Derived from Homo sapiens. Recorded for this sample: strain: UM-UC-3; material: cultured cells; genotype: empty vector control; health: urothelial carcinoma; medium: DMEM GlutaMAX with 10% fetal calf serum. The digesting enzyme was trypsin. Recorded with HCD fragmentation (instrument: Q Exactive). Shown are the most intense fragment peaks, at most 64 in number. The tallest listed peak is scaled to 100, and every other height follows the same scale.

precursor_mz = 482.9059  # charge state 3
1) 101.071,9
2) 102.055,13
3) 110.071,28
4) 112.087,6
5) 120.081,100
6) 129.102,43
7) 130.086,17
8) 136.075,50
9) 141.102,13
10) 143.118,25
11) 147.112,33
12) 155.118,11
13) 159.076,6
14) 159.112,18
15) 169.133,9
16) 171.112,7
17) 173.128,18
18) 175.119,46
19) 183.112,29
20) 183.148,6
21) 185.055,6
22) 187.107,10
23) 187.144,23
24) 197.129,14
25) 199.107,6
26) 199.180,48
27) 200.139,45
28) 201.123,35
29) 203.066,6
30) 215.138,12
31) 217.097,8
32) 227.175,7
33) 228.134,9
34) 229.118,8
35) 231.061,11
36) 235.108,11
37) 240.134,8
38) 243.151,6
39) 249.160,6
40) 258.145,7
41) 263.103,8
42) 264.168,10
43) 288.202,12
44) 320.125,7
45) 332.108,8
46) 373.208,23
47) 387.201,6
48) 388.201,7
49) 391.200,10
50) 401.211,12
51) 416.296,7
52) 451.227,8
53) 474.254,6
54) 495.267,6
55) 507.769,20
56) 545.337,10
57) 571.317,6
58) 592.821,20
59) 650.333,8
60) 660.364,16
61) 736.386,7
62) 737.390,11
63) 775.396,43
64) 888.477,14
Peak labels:
ion	m/z
y1 +R	175.119
y2 +L	288.202
y3 +K	416.296
y4 +E	545.337
y5 +D	660.364
y6 +D	775.396
y6^2	388.201
y7 +I	888.477
y8^2 +T	495.267
b2 +NL	228.134
y4-H2O^2	264.168
a2	200.139
int. DDT	332.108
E immonium	102.055
R-NH3 immonium	112.087
Leading candidate: NLDDTIDDEKLR 0.99
PTMs: none
Formula: C59H99N17O25
Calculated mass: 1445.6998 Da
Share of listed intensity explained: 24%
Cleavages seen: 9 of 11
Precursor neutral mass: 1445.696 Da
Residues whose order the peaks leave open: N1-L2